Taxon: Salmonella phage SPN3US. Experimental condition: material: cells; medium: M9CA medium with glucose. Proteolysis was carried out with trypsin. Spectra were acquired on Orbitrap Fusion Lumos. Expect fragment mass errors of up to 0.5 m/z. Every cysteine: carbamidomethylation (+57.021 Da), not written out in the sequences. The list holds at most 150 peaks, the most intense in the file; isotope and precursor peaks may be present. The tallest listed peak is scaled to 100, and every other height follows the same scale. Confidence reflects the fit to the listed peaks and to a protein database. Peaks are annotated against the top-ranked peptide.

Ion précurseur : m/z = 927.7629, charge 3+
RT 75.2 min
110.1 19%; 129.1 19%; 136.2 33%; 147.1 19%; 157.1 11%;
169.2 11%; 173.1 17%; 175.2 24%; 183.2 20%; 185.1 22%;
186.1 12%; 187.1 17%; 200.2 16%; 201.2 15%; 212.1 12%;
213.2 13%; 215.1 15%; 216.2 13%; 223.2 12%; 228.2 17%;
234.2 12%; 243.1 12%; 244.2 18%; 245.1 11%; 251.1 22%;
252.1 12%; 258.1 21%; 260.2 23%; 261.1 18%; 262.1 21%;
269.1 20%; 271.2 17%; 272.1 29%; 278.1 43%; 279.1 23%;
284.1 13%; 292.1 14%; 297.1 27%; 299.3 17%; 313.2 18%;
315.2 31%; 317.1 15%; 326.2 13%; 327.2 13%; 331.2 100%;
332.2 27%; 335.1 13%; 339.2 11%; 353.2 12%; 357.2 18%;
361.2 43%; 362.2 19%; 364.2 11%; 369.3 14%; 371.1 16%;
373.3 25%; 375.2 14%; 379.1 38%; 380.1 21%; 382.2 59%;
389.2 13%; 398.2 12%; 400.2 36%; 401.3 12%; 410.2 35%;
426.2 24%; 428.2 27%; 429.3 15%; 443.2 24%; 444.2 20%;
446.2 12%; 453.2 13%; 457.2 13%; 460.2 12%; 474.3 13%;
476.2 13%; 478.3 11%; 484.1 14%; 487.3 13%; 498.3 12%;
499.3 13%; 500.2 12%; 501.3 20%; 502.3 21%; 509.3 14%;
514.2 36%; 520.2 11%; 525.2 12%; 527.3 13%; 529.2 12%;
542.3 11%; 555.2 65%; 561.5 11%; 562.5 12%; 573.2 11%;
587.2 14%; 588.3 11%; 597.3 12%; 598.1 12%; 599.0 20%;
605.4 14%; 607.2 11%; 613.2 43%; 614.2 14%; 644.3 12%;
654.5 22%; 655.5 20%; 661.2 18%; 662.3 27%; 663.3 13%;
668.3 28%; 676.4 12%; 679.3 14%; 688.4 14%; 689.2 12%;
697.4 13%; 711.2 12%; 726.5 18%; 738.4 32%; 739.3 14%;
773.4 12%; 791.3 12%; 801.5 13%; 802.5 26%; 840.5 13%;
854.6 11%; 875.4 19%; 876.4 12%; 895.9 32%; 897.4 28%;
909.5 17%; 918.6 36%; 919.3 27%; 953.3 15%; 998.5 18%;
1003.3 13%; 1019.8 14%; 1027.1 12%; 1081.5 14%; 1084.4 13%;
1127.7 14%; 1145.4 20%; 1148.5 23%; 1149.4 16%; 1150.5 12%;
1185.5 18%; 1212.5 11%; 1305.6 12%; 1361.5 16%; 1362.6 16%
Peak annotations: 613.2 [y6], 400.2 [a5], 514.2 [y5], 136.2 [Imm-Y], 315.2 [b4], 272.1 [y2], 897.4 [y9], 297.1 [b4-H2O], 428.2 [b5], 443.2 [y4], 175.2 [y1], 426.2 [y4-NH3], 110.1 [Imm-H], 998.5 [y10], 953.3 [y18²⁺], 840.5 [y8], 527.3 [b6], 1027.1 [y19²⁺]
Peptide call: EAGGIVSDFTGGHNYMM[Oxidation]TGNIVAGNPR, 0.80 / EAGGIVSDFTGGHNYM[Oxidation]MTGNIVAGNPR, 0.20